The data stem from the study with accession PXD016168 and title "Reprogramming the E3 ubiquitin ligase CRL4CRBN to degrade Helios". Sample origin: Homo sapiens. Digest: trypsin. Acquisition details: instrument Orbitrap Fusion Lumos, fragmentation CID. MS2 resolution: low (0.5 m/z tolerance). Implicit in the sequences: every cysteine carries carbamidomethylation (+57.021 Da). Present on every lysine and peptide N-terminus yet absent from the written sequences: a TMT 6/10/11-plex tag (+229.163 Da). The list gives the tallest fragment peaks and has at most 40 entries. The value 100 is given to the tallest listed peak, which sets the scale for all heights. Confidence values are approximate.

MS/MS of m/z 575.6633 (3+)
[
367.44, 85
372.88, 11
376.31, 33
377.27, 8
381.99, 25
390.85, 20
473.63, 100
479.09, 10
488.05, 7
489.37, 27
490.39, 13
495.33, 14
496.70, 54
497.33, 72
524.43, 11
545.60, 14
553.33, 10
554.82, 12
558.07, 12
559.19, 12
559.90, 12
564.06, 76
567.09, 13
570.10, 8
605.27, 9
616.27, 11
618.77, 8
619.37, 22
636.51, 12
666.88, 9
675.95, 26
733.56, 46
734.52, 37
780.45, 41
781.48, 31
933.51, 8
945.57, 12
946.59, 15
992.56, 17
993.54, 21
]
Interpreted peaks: y1 +K (376.31); y2 +L (489.37); y3 +F (636.51); y4 +P (733.56); y6 +PD (945.57); y6²⁺ (473.63); y9²⁺ +PST (616.27); b2 +HQ (495.33); b5 +PST (780.45); b5²⁺ (390.85); b7 +PD (992.56); b7²⁺ (496.70); b8²⁺ +P (545.60); b9²⁺ +F (618.77); b5-H2O²⁺ (381.99); b7-H2O²⁺ (488.05); y4²⁺ or b1 (367.44); y1 iso1 (377.27)
Candidate: HQPSTPDPFLK (confidence 99%)
Elemental formula: C74[13C]8H127N17[15N]2O21
Bonds covered: 6 of 10
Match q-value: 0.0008